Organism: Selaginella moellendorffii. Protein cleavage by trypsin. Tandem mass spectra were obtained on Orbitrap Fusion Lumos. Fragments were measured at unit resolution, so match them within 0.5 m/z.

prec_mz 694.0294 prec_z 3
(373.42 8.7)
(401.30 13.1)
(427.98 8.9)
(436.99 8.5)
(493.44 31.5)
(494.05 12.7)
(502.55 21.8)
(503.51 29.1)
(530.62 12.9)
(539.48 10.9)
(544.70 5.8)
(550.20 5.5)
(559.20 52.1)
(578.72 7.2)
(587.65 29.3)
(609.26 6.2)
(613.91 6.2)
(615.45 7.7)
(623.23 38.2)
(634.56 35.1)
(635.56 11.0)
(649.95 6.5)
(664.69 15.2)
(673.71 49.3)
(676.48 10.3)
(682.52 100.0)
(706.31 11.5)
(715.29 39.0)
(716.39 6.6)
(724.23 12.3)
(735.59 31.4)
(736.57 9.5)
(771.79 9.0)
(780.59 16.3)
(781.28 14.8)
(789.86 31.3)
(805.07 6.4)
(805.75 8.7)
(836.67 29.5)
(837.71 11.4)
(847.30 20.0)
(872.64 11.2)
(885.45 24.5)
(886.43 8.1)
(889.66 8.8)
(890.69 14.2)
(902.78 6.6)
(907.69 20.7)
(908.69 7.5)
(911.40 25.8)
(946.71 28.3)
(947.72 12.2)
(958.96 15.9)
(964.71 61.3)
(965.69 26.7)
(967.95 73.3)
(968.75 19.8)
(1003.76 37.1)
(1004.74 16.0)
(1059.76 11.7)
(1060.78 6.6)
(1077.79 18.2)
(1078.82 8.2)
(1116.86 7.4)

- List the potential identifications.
  DRPFVTSSIIGATTMDQLK
ID confidence: 0.99

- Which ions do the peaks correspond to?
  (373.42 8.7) n/a
(401.30 13.1) n/a
(427.98 8.9) n/a
(436.99 8.5) n/a
(493.44 31.5) b9-H2O 2+
(494.05 12.7) n/a
(502.55 21.8) b9 2+
(503.51 29.1) y4
(530.62 12.9) y10-H2O 2+
(539.48 10.9) y10 2+
(544.70 5.8) n/a
(550.20 5.5) b10-H2O 2+
(559.20 52.1) b10 2+
(578.72 7.2) b11-H2O 2+
(587.65 29.3) n/a
(609.26 6.2) n/a
(613.91 6.2) n/a
(615.45 7.7) b5
(623.23 38.2) b12 2+
(634.56 35.1) y5
(635.56 11.0) y5 13C
(649.95 6.5) n/a
(664.69 15.2) b13-H2O 2+
(673.71 49.3) b13 2+
(676.48 10.3) n/a
(682.52 100.0) n/a
(706.31 11.5) n/a
(715.29 39.0) b14-H2O 2+
(716.39 6.6) n/a
(724.23 12.3) b14 2+
(735.59 31.4) y6
(736.57 9.5) y6 13C
(771.79 9.0) n/a
(780.59 16.3) b15-H2O 2+
(781.28 14.8) n/a
(789.86 31.3) b15 2+
(805.07 6.4) n/a
(805.75 8.7) n/a
(836.67 29.5) y7
(837.71 11.4) y7 13C
(847.30 20.0) b16 2+
(872.64 11.2) b8-H2O
(885.45 24.5) n/a
(886.43 8.1) n/a
(889.66 8.8) y8-H2O
(890.69 14.2) b8
(902.78 6.6) n/a
(907.69 20.7) y8
(908.69 7.5) y8 13C
(911.40 25.8) b17 2+
(946.71 28.3) y9-H2O
(947.72 12.2) y9-H2O 13C
(958.96 15.9) n/a
(964.71 61.3) y9
(965.69 26.7) y9 13C
(967.95 73.3) b18 2+
(968.75 19.8) n/a
(1003.76 37.1) b9
(1004.74 16.0) b9 13C
(1059.76 11.7) y10-H2O
(1060.78 6.6) n/a
(1077.79 18.2) y10
(1078.82 8.2) y10 13C
(1116.86 7.4) b10

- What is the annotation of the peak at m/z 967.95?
  m/z 967.95 is assigned as b18 2+, that is, the first 18 residues (DRPFVTSSIIGATTMDQL), charge 2+.

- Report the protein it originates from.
  NADP-dependent oxidoreductase domain-containing protein (SELMODRAFT_156521, D8SLU1), residues 305 to 323.

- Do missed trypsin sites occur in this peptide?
  Count: 0.

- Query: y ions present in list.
  y4, y5, y6, y7, y8, y9 and y10.